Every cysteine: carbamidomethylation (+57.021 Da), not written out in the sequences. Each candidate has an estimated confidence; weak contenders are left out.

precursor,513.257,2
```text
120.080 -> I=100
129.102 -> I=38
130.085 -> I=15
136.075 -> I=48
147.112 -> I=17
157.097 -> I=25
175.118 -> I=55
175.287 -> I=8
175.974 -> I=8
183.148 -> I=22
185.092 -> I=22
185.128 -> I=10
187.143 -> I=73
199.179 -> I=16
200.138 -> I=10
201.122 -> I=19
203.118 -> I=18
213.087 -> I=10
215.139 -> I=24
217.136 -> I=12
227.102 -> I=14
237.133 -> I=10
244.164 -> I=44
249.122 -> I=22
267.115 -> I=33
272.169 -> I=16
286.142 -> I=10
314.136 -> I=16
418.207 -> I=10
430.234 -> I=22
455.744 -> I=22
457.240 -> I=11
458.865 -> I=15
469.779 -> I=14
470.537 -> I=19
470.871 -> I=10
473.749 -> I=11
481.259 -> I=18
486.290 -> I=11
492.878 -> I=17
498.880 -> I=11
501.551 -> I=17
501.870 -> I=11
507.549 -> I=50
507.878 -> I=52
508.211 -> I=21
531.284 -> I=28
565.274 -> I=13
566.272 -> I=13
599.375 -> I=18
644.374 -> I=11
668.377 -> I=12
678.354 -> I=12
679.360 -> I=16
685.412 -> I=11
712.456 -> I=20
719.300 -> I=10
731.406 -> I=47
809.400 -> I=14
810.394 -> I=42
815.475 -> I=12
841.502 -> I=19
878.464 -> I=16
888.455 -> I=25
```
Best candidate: M(ox)FSLLNER (very strong, 99%)
PTMs: oxidation on M1; Molecular formula: C44H72N12O14S; Theoretical neutral mass: 1024.5012 Da; Intensity explained: 23%; Taxon: Caenorhabditis elegans; Order not fixed by the main ion series: N6-E7
Fragment assignments:
m/z 120.080: imm. F
m/z 175.118: y1+
m/z 267.115: a2+
m/z 418.207: y3+
m/z 481.259: p-CH4SO++
m/z 531.284: y4+
m/z 644.374: y5+
m/z 731.406: y6+
m/z 878.464: y7+

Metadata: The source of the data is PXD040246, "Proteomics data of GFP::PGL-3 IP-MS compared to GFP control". Organism(s): Caenorhabditis elegans. The proteins were cleaved with trypsin. Spectra were recorded on Orbitrap Exploris 480 using HCD fragmentation.